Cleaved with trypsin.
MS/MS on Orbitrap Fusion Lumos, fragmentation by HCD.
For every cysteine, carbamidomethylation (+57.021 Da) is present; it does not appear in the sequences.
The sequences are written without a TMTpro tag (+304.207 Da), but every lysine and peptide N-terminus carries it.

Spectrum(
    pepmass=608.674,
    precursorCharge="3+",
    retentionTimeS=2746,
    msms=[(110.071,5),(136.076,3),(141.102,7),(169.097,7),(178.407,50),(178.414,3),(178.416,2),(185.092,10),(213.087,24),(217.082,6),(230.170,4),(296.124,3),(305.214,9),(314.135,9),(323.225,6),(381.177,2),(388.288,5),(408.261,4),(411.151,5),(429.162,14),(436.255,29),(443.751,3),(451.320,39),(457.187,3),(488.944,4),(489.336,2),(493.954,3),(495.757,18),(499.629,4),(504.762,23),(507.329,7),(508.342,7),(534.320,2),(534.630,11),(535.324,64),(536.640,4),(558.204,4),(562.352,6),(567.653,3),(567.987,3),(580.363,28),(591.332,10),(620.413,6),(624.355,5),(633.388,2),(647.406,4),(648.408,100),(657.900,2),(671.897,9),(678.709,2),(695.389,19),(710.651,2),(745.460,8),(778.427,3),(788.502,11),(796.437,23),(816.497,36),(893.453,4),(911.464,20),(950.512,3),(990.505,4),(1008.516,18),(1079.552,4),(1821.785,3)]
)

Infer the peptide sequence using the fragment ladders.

The uncharged mass of the precursor at m/z 608.674 (3+) is 1823.000 Da.

y series, read from the C-terminus, starting from water plus a proton (19.018):
y1 451.320: +432.302 = K(+304.21)
y2 580.363: +129.043 = E
y3 695.389: +115.026 = D
y4 796.437: +101.048 = T
y5 911.464: +115.027 = D
y6 1008.516: +97.052 = P
y7 1079.552: +71.036 = A
Beyond the last y ion, up to the whole peptide (MH+): 744.46 = unidentified residues

b ladder from the N-terminus, baseline proton = 1.007:
b1 436.255: +435.248 = M with the terminal +304.21
b2 535.324: +99.069 = V
b3 648.408: +113.084 = L/I
b4 745.460: +97.052 = P
b5 816.497: +71.037 = A

Sequence matched: MVLPAPDTDEK (theoretical mass 1823.000 Da). The mass differences alone cannot distinguish L from I.

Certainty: 99%
Assigned peaks:
- int. PA-CO, 141.102
- int. PA, 169.097
- int. PD-CO, 185.092
- int. PD, 213.087
- int. DT, 217.082
- int. PDT-H2O, 296.124
- cleaved tag, 305.214
- int. PDT, 314.135
- int. PAPD, 381.177
- a1, 408.261
- int. PDTD, 429.162
- b1, 436.255
- y1, 451.320
- y6-H2O(2+), 495.757
- y6(2+), 504.762
- a2, 507.329
- b2, 535.324
- int. PDTDE, 558.204
- y2-H2O, 562.352
- y2, 580.363
- a3, 620.413
- b3, 648.408
- y3, 695.389
- b4, 745.460
- y4-H2O, 778.427
- a5, 788.502
- y4, 796.437
- b5, 816.497
- y5-H2O, 893.453
- y5, 911.464
- y6-H2O, 990.505
- y6, 1008.516
- y7, 1079.552